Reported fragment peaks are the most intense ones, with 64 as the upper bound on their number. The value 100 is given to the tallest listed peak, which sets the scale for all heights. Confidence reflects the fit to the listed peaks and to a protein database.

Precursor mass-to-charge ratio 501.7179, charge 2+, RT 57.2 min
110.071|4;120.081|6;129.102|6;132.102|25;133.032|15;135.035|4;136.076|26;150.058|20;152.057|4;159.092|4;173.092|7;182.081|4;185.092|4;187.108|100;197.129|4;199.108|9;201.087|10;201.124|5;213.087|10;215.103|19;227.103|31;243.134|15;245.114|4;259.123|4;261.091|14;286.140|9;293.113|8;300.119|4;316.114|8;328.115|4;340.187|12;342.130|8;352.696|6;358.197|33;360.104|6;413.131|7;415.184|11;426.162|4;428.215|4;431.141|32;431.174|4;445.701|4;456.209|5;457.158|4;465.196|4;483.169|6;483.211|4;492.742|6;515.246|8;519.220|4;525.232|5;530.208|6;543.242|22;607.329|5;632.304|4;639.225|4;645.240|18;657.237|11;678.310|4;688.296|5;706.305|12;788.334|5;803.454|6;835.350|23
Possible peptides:
- DVAEDDPEL: secure
Mods: none | Formula: C41H63N9O20 | Mass error: +2.3 ppm | Matched intensity: 46% | Bond coverage: 6 of 8 | Taxon: Homo sapiens | Neutral mass: 1001.421 Da | Residues whose order the peaks leave open: D1-V2, P7-E8
Matched peaks: y1 132.102, y3 358.197, y7 788.334, b2 215.103, b3 286.140, b4 415.184, b5 530.208, b6 645.240, y2-H2O 243.134, y3-H2O 340.187, a2 187.108, int. AED 316.114, int. DDP 328.115, int. DPE 342.130, int. EDD 360.104, int. AEDD 431.141, int. EDDP 457.158

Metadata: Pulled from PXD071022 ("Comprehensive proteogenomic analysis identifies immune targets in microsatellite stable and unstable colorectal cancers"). The biological source of the sample is Homo sapiens. Experimental condition: material: primary tumor tissue (rectum); clinical group: rectum adenocarcinoma; extract: HLA class I peptides (W6/32 immunoprecipitation). Measurement was carried out with no protease digestion. Note that the instrument was Orbitrap Ascend.